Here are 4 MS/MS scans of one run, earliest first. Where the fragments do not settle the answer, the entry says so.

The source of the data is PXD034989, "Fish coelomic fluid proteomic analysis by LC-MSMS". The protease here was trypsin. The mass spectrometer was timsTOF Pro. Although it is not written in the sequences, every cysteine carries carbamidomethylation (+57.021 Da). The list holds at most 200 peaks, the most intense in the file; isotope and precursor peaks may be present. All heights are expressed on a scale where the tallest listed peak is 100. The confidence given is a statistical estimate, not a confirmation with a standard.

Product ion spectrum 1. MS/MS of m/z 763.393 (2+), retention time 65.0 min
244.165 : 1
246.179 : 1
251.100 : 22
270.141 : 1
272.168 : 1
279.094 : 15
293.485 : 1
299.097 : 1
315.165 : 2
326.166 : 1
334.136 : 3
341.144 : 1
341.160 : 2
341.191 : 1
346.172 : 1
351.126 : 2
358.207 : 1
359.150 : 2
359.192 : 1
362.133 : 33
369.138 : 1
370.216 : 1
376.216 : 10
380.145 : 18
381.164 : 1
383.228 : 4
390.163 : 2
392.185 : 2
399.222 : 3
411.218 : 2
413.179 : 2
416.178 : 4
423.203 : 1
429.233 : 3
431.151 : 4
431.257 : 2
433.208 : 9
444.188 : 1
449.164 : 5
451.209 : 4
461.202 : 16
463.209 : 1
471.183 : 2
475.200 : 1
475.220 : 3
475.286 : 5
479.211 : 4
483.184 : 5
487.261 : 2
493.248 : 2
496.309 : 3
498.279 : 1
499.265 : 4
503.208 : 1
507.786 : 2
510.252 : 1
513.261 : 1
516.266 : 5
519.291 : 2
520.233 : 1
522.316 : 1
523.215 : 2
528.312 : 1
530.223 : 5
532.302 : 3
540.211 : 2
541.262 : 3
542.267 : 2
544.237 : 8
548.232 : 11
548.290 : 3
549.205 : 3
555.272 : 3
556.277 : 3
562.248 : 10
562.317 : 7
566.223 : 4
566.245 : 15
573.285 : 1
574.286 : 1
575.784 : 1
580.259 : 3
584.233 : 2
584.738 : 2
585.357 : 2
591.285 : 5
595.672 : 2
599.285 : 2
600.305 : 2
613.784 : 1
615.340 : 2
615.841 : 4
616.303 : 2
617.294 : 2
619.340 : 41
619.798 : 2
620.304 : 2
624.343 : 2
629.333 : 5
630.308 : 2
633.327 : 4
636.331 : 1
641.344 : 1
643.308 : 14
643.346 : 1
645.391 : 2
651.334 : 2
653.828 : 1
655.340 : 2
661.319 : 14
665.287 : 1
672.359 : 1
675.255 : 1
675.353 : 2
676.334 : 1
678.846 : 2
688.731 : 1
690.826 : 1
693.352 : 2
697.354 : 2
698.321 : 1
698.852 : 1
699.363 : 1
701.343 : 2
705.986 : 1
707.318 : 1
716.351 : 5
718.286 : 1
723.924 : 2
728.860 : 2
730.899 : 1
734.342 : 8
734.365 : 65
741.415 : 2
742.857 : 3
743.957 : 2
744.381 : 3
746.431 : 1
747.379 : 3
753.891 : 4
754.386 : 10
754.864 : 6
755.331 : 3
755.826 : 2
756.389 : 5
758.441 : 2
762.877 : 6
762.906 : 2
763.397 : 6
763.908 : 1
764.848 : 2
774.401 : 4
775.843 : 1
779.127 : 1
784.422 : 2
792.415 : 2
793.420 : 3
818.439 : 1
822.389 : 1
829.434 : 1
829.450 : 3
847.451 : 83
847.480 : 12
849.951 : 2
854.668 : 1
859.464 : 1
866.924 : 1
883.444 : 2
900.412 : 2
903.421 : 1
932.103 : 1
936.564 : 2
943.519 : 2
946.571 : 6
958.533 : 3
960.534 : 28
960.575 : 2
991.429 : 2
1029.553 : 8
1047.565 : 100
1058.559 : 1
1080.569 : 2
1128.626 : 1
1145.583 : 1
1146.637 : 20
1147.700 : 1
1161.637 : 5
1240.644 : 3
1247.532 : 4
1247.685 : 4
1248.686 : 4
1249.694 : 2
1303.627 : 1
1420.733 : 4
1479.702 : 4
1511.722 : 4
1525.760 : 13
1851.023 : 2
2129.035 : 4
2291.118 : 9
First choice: DYTVSLLDGSVQTK
Estimated confidence: 0.99
Fragment annotation:
251.100 → a2
279.094 → b2
315.165 → internal SVQ
358.207 → y3-H2O
359.192 → y3-NH3
362.133 → b3-H2O
376.216 → y3
380.145 → b3
399.222 → internal LLDG
429.233 → internal SLLD
461.202 → b4-H2O
475.286 → y4
479.211 → b4
548.232 → b5-H2O
562.317 → y5
566.245 → b5
615.340 → y12-H2O++
619.340 → y6
624.343 → y12++
661.319 → b6-H2O
697.354 → y13-NH3++
716.351 → y7-H2O
734.365 → y7
754.386 → p-H2O++
774.401 → b7-H2O
792.415 → b7
829.434 → y8-H2O
847.451 → y8
960.534 → y9
1029.553 → y10-H2O
1047.565 → y10
1128.626 → y11-H2O
1146.637 → y11
1247.685 → y12
1248.686 → y12 isotope
1249.694 → y12 2nd isotope

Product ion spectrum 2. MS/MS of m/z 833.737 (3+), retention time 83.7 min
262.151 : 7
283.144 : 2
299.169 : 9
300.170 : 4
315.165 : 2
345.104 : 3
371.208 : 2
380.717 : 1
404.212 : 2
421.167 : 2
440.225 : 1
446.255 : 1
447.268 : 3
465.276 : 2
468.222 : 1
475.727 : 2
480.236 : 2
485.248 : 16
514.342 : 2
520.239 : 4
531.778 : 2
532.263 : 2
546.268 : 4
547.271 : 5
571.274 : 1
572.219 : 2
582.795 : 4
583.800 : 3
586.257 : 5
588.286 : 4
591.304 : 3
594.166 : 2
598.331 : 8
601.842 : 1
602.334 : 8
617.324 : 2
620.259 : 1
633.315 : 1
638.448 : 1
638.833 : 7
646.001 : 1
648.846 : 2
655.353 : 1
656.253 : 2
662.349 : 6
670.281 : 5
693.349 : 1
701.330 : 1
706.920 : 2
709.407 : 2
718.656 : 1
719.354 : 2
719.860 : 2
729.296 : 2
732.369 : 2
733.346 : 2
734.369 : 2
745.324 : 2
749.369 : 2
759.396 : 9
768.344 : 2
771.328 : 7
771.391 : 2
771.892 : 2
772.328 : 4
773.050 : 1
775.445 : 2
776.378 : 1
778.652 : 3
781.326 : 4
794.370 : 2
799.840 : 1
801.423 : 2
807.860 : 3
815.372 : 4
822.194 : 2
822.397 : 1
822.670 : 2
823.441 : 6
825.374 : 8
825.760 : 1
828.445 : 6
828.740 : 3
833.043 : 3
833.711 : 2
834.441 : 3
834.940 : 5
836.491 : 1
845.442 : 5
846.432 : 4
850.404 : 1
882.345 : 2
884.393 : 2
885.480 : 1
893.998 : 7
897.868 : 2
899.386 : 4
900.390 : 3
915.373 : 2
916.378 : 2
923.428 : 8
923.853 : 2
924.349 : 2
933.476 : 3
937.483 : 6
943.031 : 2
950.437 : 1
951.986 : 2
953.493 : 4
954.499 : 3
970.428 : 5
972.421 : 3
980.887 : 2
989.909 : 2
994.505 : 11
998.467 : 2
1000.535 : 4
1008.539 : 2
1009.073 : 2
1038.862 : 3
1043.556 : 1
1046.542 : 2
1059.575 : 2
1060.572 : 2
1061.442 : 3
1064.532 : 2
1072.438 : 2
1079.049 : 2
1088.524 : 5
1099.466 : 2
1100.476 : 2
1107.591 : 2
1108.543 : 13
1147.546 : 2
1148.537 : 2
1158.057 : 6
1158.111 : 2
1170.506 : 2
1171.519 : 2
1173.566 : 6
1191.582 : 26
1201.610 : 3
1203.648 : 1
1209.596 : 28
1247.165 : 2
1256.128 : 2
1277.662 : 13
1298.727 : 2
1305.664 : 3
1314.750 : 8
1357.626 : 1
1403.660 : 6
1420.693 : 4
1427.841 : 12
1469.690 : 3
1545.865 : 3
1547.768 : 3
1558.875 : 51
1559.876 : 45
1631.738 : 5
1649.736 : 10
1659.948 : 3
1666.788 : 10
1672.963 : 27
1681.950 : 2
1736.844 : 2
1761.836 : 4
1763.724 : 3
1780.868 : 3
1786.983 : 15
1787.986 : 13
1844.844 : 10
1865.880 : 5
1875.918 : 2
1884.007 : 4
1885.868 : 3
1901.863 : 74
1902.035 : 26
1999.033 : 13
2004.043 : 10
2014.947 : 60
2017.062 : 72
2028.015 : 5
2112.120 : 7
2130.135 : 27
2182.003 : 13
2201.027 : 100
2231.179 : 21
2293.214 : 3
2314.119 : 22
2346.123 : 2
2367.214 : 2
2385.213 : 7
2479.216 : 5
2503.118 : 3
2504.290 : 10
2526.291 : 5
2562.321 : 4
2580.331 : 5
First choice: NAIWIGGSCTHTLQDINAWWR
Estimated confidence: 0.90
Fragment annotation:
299.169 → b3
300.170 → b3 isotope
315.165 → internal IGGS
371.208 → internal AIW
468.222 → b4-NH3
485.248 → b4
547.271 → y3
598.331 → b5
655.353 → b6
845.442 → y6
1088.524 → y8
1201.610 → y9
1844.844 → y15
1901.863 → y16
2014.947 → y17
2201.027 → y18
2314.119 → y19
Another precursor seems to contribute: GYGKVLTTCCGEAEAQTCFDTK, 3+, precursor 832.69. Ions: y5 670.281, y6 771.328, y7 899.386, y8 970.428, y9 1099.466, y10 1170.506

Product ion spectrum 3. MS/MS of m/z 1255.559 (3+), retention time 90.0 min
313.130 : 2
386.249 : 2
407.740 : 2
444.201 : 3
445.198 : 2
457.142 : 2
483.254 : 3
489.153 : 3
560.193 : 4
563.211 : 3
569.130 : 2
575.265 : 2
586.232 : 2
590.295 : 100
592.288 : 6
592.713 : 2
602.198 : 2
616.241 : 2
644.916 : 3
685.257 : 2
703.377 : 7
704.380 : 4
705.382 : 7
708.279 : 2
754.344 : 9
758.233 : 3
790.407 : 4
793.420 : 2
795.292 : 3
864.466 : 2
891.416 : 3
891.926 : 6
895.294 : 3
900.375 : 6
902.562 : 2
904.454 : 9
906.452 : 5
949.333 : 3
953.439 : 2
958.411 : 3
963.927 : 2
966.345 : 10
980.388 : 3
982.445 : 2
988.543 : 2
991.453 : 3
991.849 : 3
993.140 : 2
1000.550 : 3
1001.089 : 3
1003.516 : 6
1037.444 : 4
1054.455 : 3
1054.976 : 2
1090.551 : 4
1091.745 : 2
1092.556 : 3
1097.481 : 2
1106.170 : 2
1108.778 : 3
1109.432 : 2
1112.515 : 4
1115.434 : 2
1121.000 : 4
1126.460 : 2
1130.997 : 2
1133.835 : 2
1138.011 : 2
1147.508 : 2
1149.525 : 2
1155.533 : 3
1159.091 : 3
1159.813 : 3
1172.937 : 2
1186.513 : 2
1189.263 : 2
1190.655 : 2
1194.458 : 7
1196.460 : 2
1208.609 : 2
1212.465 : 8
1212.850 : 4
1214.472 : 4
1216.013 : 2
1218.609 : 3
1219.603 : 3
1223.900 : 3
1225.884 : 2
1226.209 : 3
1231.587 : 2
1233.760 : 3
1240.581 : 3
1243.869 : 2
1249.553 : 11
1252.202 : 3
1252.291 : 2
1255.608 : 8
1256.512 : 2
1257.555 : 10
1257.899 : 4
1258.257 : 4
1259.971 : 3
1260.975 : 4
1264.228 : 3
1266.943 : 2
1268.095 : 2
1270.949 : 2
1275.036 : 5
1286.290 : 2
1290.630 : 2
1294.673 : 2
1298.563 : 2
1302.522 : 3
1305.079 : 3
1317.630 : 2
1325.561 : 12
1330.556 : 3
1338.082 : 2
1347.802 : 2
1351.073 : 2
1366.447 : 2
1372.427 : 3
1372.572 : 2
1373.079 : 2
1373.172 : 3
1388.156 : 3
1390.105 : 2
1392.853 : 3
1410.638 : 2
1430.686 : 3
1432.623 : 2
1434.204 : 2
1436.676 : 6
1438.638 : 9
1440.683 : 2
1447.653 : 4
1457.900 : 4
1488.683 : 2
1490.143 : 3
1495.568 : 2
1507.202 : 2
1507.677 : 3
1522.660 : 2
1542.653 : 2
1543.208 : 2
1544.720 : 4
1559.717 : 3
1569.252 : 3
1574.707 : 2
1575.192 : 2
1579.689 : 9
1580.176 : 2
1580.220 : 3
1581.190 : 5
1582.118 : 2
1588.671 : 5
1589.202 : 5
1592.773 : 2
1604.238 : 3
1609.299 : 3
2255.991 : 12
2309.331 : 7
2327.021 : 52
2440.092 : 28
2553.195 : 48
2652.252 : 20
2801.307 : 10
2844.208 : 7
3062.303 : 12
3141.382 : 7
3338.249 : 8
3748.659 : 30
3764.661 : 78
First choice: GSDNDASM(ox)TAFVLIAM(ox)QEASSVCEQSVNSLPGSMAK
Estimated confidence: 0.99
Fragment annotation:
489.153 → b5
560.193 → b6
590.295 → y6
703.377 → y7
704.380 → y7 isotope
754.344 → y14++
790.407 → y8
895.294 → b9
904.454 → y9
966.345 → b10
982.445 → y19-NH3++
1003.516 → y10
1054.976 → y20++
1090.551 → y11
1194.458 → b12-H2O
1212.465 → b12
1218.609 → y12
1219.603 → y12 isotope
1249.553 → p-H2O+++
1268.095 → y24-H2O++
1317.630 → y25-H2O++
1325.561 → b13
1438.638 → b14
1507.677 → y14
1559.717 → y29++
2255.991 → y21
2327.021 → y22
2440.092 → y23
2553.195 → y24
2652.252 → y25
2844.208 → b27-NH3
3062.303 → b29
3764.661 → p

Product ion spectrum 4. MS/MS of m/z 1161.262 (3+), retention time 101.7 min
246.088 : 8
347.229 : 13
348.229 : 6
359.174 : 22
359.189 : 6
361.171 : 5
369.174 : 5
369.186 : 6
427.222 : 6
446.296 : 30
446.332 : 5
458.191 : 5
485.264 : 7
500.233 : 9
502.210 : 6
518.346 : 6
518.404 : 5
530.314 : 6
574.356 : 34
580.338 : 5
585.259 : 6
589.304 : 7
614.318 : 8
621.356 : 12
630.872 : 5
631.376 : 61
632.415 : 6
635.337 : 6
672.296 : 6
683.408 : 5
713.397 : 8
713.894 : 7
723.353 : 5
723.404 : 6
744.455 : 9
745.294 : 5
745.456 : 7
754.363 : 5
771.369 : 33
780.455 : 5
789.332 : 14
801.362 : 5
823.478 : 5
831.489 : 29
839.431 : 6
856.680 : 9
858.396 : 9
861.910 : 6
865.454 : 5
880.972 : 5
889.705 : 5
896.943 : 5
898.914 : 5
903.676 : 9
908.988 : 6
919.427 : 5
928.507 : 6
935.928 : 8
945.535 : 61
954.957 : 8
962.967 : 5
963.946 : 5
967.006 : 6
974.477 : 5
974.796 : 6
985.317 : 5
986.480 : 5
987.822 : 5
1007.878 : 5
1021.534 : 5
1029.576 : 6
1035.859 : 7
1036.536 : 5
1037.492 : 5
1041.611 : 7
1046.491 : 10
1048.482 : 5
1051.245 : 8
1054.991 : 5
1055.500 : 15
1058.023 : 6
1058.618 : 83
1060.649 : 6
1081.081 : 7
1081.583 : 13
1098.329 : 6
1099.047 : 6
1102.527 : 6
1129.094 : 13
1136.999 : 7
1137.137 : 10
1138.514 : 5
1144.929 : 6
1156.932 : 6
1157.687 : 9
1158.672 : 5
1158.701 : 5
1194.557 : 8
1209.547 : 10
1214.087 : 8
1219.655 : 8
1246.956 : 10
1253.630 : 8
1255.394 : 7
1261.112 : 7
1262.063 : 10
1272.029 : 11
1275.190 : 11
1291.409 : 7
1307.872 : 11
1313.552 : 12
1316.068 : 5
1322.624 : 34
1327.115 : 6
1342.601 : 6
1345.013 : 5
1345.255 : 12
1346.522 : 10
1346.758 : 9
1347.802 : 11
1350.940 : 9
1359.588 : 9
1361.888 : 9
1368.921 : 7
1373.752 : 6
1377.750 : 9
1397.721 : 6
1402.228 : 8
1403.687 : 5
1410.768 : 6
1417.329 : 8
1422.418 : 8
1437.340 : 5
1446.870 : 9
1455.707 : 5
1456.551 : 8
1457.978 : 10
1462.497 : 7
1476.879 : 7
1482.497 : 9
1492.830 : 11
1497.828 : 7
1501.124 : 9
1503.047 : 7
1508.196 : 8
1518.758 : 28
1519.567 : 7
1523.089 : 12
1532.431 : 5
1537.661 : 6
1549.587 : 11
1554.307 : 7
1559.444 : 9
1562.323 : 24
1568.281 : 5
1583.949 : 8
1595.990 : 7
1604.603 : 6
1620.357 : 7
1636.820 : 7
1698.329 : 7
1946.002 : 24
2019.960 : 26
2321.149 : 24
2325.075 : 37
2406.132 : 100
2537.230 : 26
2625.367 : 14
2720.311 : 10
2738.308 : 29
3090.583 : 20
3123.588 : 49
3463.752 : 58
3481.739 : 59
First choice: NMLPDTVSSTYITLEGDSLADTVINSIGGAVLSK
Estimated confidence: 0.50
Competing matches: NMLPDTVSSTYITIEGDSLADTVINSIGGAVLSK (confidence 0.50)
Fragment annotation (first sequence):
246.088 → b2
347.229 → y3
348.229 → y3 isotope
359.174 → b3
446.296 → y4
500.233 → internal PDTVS
574.356 → y6
621.356 → y13-NH3++
631.376 → y7
672.296 → b6
744.455 → y8
745.456 → y8 isotope
771.369 → b7
831.489 → y9
858.396 → b8
908.988 → y19++
928.507 → y10-NH3
945.535 → y10
1021.534 → y21-NH3++
1046.491 → b10
1058.618 → y11
1157.687 → y12
1209.547 → b11
1322.624 → b12
1373.752 → y14
1518.758 → b14-H2O
1946.002 → y20
2019.960 → b19-H2O
2325.075 → b22
2406.132 → b23-H2O
2537.230 → b24
2720.311 → b26-H2O
2738.308 → b26
3123.588 → y31
3481.739 → p